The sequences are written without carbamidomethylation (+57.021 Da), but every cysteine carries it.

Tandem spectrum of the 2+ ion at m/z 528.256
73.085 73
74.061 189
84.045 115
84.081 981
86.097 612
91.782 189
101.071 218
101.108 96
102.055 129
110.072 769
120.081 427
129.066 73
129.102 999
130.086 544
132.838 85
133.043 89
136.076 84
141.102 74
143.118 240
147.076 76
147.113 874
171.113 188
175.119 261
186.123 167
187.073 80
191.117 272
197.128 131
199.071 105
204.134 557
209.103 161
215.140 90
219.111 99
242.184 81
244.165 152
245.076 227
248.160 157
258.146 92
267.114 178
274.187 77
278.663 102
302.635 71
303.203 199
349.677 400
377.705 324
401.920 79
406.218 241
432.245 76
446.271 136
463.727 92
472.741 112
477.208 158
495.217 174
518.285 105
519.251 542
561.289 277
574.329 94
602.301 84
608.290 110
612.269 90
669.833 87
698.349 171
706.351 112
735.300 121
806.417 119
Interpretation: EDLHEEVGK (prob. 0.99)
Mods: none; Monoisotopic mass: 1054.4931 Da; Explained intensity: 60%; Bonds covered: 8 of 8; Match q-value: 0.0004; Measured neutral mass: 1054.497 Da
Peaks accounted for: imm(E-H2O) at 84.045, imm(K-NH3) at 84.081, imm(L/I) at 86.097, imm(K) at 101.108, a1 at 102.055, imm(H) at 110.072, y1-H2O at 129.102, y1-NH3 at 130.086, y1 at 147.113, y2-H2O at 186.123, y2 at 204.134, b2 at 245.076, y3 at 303.203, y6++ at 349.677, y7++ at 406.218, y4 at 432.245, y8++ at 463.727, b4-H2O at 477.208, b4 at 495.217, precursor-H2O++ at 519.251, y5 at 561.289, y6 at 698.349, b6-H2O at 735.300

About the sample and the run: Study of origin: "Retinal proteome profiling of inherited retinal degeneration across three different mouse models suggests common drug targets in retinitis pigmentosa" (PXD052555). The biological source of the sample is Mus musculus. Frozen retinas ground in liquid nitrogen, lysed in SDC buffer, reduced with TCEP, alkylated with chloroacetamide, digested with Lys-C and trypsin, desalted on C18; label-free DDA LC-MS/MS on Q Exactive, MaxQuant/MaxLFQ quantification. Sample conditions: material: retina; genotype: wild type; health: healthy; time: postnatal day 38; setting: dark rearing to postnatal day 28, then cyclic light rearing for 9 days; sex: male. Peptides were generated by digestion with trypsin. Instrument: Q Exactive; fragmentation: HCD.